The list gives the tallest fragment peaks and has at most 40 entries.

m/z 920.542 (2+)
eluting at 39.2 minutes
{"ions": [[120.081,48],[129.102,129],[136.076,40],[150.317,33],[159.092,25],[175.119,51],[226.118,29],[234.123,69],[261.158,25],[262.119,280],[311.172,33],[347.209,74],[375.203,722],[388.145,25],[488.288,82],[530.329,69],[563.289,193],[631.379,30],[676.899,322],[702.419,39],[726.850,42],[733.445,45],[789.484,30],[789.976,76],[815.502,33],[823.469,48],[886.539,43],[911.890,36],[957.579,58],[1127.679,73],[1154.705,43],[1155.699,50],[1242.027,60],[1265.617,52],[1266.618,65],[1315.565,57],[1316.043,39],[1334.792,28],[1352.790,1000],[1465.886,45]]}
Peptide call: NFLIPQGLAALATPSAKK [0.99]
Modifications: none
Molecular formula: C85H142N22O23
Source protein: Large ribosomal subunit protein bL9 (rplI, F0RHN5)
Species: Cellulophaga lytica
Neutral mass: 1839.069 Da
Peaks accounted for:
ion	m/z
y5	530.329
y6	631.379
y7	702.419
y8	815.502
y9	886.539
y10	957.579
y12	1127.679
y14	1352.790
y14^2	676.899
y15	1465.886
y15^2	733.445
y16^2	789.976
b2	262.119
b3	375.203
b4	488.288
y1-H2O	129.102
y14-H2O	1334.792
a2	234.123
a3	347.209
internal-PQ	226.118
internal-FL	261.158
imm. F	120.081

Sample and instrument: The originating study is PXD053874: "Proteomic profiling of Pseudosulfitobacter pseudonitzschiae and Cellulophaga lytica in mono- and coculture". Species listed for the study: Cellulophaga lytica and Pseudosulfitobacter pseudonitzschiae. Cells harvested from RMAR agar plates, lysed in SDS/DTT buffer by sonication, digested using protein aggregation capture on microparticles; nano-LC (nLC1000) Orbitrap Exploris 480 data-dependent MS/MS, label-free quantification with MaxQuant. Sample conditions: material: cells from agar colonies; medium: RMAR agar (1.2% agar). Peptides were generated by digestion with trypsin. Spectra from Orbitrap Exploris 480, fragmentation method HCD.